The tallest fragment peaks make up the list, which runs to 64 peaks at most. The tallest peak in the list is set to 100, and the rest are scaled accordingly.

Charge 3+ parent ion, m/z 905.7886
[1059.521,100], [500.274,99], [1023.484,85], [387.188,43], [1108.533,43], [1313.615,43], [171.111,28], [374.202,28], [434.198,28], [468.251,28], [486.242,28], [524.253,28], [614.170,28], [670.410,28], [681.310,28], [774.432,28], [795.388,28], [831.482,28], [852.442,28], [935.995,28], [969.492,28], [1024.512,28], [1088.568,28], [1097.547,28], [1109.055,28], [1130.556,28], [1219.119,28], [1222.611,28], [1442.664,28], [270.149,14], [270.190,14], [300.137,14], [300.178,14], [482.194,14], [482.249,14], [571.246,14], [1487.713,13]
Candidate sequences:
- GLTDLVAGGTAGLFEALC[+57.0215]C[+57.0215]HPLDTVK, probability 90%
Modifications: carbamidomethylation on C18 and carbamidomethylation on C19 | Chemical formula: C118H191N31O38S2 | Monoisotopic mass: 2714.3408 Da | Error: +1.2 ppm | Backbone bonds with an ion: 9 of 25 | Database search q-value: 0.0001 | Observed mass: 2714.344 Da
Ion assignments:
b2	171.11
b4	387.19
b5	500.27
y13 2+	795.39
y8	969.49
y19 2+	1023.48
y21 2+	1108.53
y23 2+	1222.61
y11	1313.62
y12	1442.66

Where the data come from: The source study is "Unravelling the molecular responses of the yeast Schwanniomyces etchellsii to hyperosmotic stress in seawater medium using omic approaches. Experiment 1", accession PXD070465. Schwanniomyces etchellsii was grown in freshwater-based (YPD) or seawater-based (SW-YPD) medium and sampled at different growth stages. Proteomes were compared to find molecular features behind its halotolerance. Sample details: organism: Schwanniomyces etchellsii; strain: CECT 11406; material: yeast cells. The peptides come from proteins digested with trypsin. Analysis was carried out on TripleTOF 6600+.